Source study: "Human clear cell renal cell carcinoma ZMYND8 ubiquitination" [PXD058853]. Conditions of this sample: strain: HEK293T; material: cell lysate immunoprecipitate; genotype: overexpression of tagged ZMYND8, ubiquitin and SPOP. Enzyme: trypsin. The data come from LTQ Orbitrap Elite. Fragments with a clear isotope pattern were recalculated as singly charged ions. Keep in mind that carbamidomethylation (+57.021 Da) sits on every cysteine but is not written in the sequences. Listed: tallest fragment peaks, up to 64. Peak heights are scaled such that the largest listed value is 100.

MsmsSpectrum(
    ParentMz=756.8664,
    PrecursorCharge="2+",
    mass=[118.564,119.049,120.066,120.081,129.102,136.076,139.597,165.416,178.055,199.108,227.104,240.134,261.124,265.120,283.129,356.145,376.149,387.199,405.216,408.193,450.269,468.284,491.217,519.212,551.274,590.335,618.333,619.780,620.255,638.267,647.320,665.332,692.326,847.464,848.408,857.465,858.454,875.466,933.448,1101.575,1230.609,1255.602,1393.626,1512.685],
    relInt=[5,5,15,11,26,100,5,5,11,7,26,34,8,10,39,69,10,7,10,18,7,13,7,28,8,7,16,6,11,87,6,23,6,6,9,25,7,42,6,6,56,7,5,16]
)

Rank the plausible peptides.
EKPYFPIPEEYT
Estimated probability: 99%

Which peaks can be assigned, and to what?
y1+ = 120.066, Imm-F = 120.081, Imm-Y = 136.076, PE-CO internal = 199.108, PE internal = 227.104, b2-H2O+ = 240.134, PY internal = 261.124, y2-H2O+ = 265.120, y2+ = 283.129, PEE internal = 356.145, PYF internal = 408.193, PEEY internal = 519.212, b9++ = 551.274, PYFPI internal = 618.333, y5-H2O+ = 620.255, y5+ = 638.267, b5-H2O+ = 647.320, b5+ = 665.332, y7+ = 848.408, b7-H2O+ = 857.465, b7-NH3+ = 858.454, b7+ = 875.466, b9+ = 1101.575, b10+ = 1230.609, y10+ = 1255.602

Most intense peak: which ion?
m/z 136.076 corresponds to Imm-Y, i.e. the immonium ion of tyrosine.

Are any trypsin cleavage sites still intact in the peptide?
There are none.

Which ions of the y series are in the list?
y1, y2, y5, y7 and y10.

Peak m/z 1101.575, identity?
Peak at m/z 1101.575, assigned b9+: the first 9 residues (EKPYFPIPE), charge 1+.